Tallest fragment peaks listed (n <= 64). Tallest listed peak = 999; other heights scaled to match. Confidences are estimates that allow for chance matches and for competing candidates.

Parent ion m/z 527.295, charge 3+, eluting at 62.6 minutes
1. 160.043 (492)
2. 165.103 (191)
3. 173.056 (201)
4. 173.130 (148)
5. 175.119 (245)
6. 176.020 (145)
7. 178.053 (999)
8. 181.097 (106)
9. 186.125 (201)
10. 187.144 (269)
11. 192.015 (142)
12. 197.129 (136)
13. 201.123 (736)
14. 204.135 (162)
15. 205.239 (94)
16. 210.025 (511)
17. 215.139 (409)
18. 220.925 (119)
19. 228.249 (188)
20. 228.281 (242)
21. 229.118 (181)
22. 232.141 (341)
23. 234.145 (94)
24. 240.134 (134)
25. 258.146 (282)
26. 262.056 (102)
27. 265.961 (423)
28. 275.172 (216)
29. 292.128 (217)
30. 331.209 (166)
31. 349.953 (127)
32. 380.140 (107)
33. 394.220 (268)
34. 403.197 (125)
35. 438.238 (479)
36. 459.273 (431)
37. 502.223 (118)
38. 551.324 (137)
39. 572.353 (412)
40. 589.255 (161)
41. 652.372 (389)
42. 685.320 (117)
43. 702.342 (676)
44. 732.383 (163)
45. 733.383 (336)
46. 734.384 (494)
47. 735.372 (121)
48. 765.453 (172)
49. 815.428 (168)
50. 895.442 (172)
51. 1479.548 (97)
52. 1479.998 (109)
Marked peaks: y2 = 275.172, y3 = 438.238, y4 = 551.324, y5 = 652.372, y6 = 765.453, b2 = 258.146, b6 = 702.342, b7 = 815.428, b2-H2O = 240.134, b6-NH3 = 685.320
Sequences that fit:
1) [Carbamidomethyl]-LSSKNDILTIYQK	25%
2) LSSKND[Carbamidomethyl]ILTIYQK	20%
3) LSSK[Carbamidomethyl]NDILTIYQK	15%
4) other	40%
Same sequence; the site is what is uncertain.

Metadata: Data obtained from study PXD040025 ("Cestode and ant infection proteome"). Biological source: Temnothorax nylanderi. Proteins were digested with trypsin. MS/MS on Q Exactive HF, fragmentation by HCD.